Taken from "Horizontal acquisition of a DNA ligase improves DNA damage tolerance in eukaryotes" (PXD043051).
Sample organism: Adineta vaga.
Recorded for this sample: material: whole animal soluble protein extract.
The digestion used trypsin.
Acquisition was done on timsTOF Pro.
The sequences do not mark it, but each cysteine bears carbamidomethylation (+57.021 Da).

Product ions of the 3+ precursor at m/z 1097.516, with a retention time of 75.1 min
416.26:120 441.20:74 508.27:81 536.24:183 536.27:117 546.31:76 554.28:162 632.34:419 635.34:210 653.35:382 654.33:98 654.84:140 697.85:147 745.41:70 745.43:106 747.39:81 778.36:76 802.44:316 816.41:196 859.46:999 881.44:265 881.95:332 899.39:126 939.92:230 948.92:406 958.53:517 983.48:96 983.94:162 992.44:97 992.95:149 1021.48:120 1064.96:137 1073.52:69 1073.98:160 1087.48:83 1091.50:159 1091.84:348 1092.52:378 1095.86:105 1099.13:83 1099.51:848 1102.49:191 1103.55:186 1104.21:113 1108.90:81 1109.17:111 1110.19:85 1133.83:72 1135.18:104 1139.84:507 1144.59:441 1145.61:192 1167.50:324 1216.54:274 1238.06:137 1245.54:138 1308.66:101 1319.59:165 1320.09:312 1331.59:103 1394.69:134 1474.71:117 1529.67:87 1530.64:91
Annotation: y3 +QIR = 416.26 | y5 +SE = 632.34 | y6 +L = 745.41 | y7 +G = 802.44 | y8 +G = 859.46 | y9 +V = 958.53 | y11 +GE = 1144.59 | y12²⁺ +Y = 654.33 | y13 +S = 1394.69 | y13²⁺ = 697.85 | y14²⁺ +V = 747.39 | y17²⁺ +PGN = 881.44 | y23²⁺ = 1238.06 | y24²⁺ +Y = 1319.59 | y28³⁺ = 1021.48 | b4 = 441.20 | b5 +L = 554.28 | b6 +V = 653.35 | b7 +Y = 816.41 | b13 = 1529.67 | b16²⁺ +PGN = 899.39 | b17²⁺ +V = 948.92 | b18²⁺ +S = 992.44 | b19²⁺ +Y = 1073.98 | b20²⁺ +G = 1102.49 | b22²⁺ +EV = 1216.54 | b5-H2O = 536.27 | b6-H2O = 635.34 | b17-H2O²⁺ = 939.92 | b18-NH3²⁺ = 983.94 | b19-H2O²⁺ = 1064.96 | p-H2O³⁺ = 1091.50 | p-NH3³⁺ = 1091.84 | y17²⁺ iso1 = 881.95 | y24²⁺ iso1 = 1320.09
Peptide candidates:
  EVDPLVYNMSHEDPGNVSYGEVGGLSEQIR (0.99)
Modified residues: none
Matched intensity: 63%
Bond coverage: 17 of 29
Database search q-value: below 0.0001
Order taken from the database: E1-V2, D3-P4, N8-D13, P14-N16, S26-E27, Q28-R30